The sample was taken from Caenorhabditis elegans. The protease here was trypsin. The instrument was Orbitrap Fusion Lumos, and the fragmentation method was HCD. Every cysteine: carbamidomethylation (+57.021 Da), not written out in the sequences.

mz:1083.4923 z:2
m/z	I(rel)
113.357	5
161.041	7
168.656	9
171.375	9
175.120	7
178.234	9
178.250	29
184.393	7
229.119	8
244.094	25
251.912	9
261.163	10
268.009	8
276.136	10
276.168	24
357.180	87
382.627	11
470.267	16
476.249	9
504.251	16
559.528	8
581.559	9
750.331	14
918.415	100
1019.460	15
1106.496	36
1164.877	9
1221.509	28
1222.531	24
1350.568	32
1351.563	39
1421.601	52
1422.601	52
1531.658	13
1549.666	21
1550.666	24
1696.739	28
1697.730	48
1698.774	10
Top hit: IDQIFQAEDSTPACNAETR
Posterior probability: 99%
PTMs: only the fixed ones | Elemental formula: C89H140N26O35S | Cleavages seen: 14 of 18 | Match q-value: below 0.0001 | Protein's organism: Caenorhabditis elegans | Residues whose order the peaks leave open: I1-D2, P12-A13, C14-N15, A16-E17
Fragment annotation: y_1 at 175.120; b_2 at 229.119; int. DQ at 244.094; int. IF at 261.163; int. FQ at 276.136; y_2 at 276.168; b_3 at 357.180; b_4 at 470.267; y_4 at 476.249; int. DQIF at 504.251; y_6 at 750.331; y_8 at 918.415; y_9 at 1019.460; y_10 at 1106.496; y_11 at 1221.509; y_12 at 1350.568; y_12 isotope at 1351.563; y_13 at 1421.601; y_13 isotope at 1422.601; y_14-H2O at 1531.658; y_14 at 1549.666; y_14 isotope at 1550.666; y_15 at 1696.739; y_15 isotope at 1697.730